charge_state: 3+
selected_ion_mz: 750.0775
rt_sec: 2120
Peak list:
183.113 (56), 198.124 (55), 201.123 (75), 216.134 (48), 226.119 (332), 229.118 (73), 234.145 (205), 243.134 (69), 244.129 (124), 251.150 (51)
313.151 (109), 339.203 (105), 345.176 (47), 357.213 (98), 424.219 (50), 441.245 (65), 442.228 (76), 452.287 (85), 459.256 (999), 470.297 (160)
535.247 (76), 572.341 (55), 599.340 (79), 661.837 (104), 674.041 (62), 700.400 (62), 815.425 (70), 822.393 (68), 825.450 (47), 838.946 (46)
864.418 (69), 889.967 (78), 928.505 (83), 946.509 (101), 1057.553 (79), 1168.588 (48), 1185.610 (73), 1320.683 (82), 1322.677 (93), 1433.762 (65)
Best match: LDKLEITIHQELDQIPQSK (confidence 0.99)
Calculated monoisotopic mass: 2247.2111 Da | Intensity explained: 89% | Backbone bonds with an ion: 13 of 18 | Organism: Aliivibrio salmonicida | Neutral mass: 2247.211 Da | Residues the ladder does not order: L1-D2, I6-I8, P16-Q17, S18-K19
Labelled peaks: internal PQ-CO (198.124); a2 (201.123); y2-H2O (216.134); internal PQ (226.119); b2 (229.118); y2 (234.145); internal LE (243.134); internal DK (244.129); internal IH (251.150); internal PQS (313.151); b3-H2O (339.203); y3-NH3 (345.176); b3 (357.213); y4-H2O (441.245); y4-NH3 (442.228); b4-H2O (452.287); y4 (459.256); b4 (470.297); y5 (572.341); b5 (599.340); y11(2+) (661.837); y17(3+) (674.041); y6 (700.400); y7 (815.425); y14(2+) (825.450); b14(2+) (838.946); y15(2+) (889.967); y8 (928.505); y16(2+) (946.509); y9 (1057.553); y10-NH3 (1168.588); y10 (1185.610); y11 (1322.677)

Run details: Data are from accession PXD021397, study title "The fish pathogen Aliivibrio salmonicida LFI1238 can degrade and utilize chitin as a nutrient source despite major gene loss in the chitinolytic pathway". The sample was sourced from Aliivibrio salmonicida LFI1238. Sample conditions: strain: LFI1238; medium: minimal medium with 1% beta-chitin as sole carbon source; time: mid-exponential phase. Protease used: trypsin. Measured on Q Exactive (HCD).